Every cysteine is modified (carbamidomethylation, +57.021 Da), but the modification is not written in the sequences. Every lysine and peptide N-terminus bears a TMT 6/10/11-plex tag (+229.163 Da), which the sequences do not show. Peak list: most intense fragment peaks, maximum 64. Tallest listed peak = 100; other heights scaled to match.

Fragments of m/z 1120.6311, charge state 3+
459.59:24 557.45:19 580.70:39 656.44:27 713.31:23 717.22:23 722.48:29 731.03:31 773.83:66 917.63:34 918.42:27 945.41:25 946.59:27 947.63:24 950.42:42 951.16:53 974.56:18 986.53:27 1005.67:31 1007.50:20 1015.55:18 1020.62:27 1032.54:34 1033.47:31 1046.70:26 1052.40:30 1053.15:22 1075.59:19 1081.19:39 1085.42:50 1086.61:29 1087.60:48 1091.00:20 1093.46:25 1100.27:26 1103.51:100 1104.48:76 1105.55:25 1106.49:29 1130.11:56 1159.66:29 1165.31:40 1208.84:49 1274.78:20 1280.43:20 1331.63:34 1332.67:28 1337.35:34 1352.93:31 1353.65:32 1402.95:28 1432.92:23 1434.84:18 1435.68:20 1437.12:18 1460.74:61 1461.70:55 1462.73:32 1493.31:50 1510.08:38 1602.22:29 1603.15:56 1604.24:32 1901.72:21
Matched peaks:
917.63,y4
459.59,y4(2+)
1046.70,y5 +E
1159.66,y6 +L
1274.78,y7 +D
1331.63,y8 +G
1432.92,y9 +T
717.22,y9(2+)
1052.40,y15(2+)
1352.93,y21(2+)
557.45,b3 +LTL
656.44,b4 +V
945.41,b6 +CE
1032.54,b7 +S
1103.51,b8 +A
1493.31,b24(2+)
1075.59,a8
1104.48,b8 isotope
1332.67,y8 isotope
Proposed sequence: LTLVCESAPGPITMDLTGDLEALKK
Posterior probability: 99%
Molecular formula: C140[13C]12H258N31[15N]3O45S2
Calculated monoisotopic mass: 3358.8700 Da
Precursor error: +0.4 ppm
Bonds covered: 13 of 24
From protein: Rho GDP-dissociation inhibitor 2 (ARHGDIB, P52566)
Organism: Homo sapiens
Neutral mass: 3358.871 Da
Order not fixed by the main ion series: L1-L3, C5-E6, P9-G10, P11-L16, A22-K24

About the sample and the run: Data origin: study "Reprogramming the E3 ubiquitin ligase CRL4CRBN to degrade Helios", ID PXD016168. The sample analysed here came from Homo sapiens. The sample: run type: fraction series; strain: Jurkat; material: cells; health: T-cell acute lymphoblastic leukemia cell line; time: 4 hours; tmt channels: vehicle (DMSO) x3, ALV1 1 µM, ALV2 1 µM; fraction: 4. The peptides come from proteins digested with trypsin. Acquisition details: instrument Orbitrap Fusion Lumos, fragmentation CID. Fragment tolerance: 0.5 m/z.